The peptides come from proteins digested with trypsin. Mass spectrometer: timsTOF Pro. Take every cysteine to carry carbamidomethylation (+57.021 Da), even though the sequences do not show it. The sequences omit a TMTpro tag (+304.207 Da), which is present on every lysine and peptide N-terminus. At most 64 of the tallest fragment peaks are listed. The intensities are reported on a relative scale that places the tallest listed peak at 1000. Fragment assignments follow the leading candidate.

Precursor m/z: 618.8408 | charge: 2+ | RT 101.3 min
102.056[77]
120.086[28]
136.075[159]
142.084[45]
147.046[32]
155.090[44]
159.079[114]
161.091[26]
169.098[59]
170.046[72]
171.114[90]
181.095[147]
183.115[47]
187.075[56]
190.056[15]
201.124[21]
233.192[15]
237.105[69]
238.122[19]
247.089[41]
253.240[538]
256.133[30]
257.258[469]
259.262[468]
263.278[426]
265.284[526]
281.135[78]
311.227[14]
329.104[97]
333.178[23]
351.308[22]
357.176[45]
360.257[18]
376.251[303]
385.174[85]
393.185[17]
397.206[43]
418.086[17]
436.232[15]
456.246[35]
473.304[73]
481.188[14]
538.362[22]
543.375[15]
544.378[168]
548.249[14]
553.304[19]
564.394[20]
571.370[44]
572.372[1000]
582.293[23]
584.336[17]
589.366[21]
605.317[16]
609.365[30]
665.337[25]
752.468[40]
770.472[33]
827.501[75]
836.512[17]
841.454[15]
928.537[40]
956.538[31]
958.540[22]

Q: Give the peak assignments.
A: 572.372 b3, 376.251 b1, 544.378 a3, 136.075 immonium Y, 385.174 internal PTGE, 102.056 immonium E, 827.501 b6, 473.304 b2, 752.468 b5-H2O, 928.537 a7, 770.472 b5, 956.538 b7

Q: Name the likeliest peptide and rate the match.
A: APVPTGEVY, probability 95%